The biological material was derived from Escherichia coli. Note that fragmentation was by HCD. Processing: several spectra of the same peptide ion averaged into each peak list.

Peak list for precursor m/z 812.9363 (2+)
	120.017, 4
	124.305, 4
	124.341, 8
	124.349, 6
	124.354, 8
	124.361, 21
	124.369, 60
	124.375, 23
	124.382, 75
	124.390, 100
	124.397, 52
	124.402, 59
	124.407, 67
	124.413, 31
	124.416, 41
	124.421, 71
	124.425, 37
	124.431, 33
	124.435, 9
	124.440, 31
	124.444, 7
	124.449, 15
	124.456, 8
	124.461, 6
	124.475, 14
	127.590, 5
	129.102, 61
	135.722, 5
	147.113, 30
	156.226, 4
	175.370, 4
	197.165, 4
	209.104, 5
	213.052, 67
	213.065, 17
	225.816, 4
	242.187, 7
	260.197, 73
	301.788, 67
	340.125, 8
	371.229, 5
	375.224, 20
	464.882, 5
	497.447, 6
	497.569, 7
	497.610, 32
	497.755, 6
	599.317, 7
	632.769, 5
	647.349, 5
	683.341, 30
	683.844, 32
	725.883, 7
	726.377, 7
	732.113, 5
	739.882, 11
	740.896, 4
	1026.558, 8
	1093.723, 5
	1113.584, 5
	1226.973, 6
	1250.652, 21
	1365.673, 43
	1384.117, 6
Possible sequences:
- KIEQLREESHDIK: very high
Calculated monoisotopic mass: 1623.8580 Da | Intensity explained: 25% | Protein match: Chromosomal replication initiator protein DnaA (dnaA, P03004) | Protein positions: 443-455 | Taxon: Escherichia coli
Explained peaks:
| m/z | ion |
|---|---|
| 147.113 | y1 |
| 260.197 | y2 |
| 375.224 | y3 |
| 599.317 | y5 |
| 242.187 | b2 |
| 371.229 | b3 |
| 1026.558 | b8 |
| 1113.584 | b9 |
| 1250.652 | b10 |
| 1365.673 | b11 |
| 683.341 | b11^2 |
| 739.882 | b12^2 |
| 129.102 | y1-H2O |
| 340.125 | internal SHD |
| 683.844 | b11^2 iso1 |